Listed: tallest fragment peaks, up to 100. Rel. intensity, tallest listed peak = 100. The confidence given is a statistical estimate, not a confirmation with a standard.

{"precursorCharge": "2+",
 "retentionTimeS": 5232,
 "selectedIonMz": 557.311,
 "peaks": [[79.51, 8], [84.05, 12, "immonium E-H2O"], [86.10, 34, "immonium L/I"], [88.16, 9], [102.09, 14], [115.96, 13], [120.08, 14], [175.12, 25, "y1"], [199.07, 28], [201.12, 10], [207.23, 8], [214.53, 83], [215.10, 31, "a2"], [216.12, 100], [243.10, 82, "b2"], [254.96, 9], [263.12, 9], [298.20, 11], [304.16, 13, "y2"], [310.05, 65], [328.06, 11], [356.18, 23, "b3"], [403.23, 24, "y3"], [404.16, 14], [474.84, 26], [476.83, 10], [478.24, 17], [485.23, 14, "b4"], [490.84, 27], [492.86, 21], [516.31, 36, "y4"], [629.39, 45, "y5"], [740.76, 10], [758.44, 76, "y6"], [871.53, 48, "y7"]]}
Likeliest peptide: (+26.02)-TDLELLVER
Chance of being right: 0.85
Monoisotopic mass: 1112.6077 Da; Matched intensity: 47%; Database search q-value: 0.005; Protein match: 26S proteasome regulatory subunit RPN1 (RPN1, P38764); Location: 47-55; Organism: Saccharomyces cerevisiae; Observed mass: 1112.607 Da; Order taken from the database: T1-D2

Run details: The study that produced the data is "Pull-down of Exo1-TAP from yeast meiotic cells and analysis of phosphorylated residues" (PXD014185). The sample analysed here came from Saccharomyces cerevisiae. Study of how the Cdc5 kinase phosphorylates the nuclease Exo1 during meiotic recombination in budding yeast. TAP-tagged Exo1 was pulled down from synchronous ndt80-deleted meiotic cells after induction of CDC5, and the gel band was analysed to map phosphorylated residues. Sample details: strain: VBD2070; material: meiotic cells; genotype: ndt80 deletion, Exo1-TAP, inducible CDC5; treatment: CDC5 induction; time: 8 h 15 min in meiosis (1 h 15 min after CDC5 induction); medium: sporulation medium; extract: Exo1-TAP pull-down, excised gel band. Peptides were produced with trypsin as the protease. These are HCD spectra acquired on Q Exactive HF-X.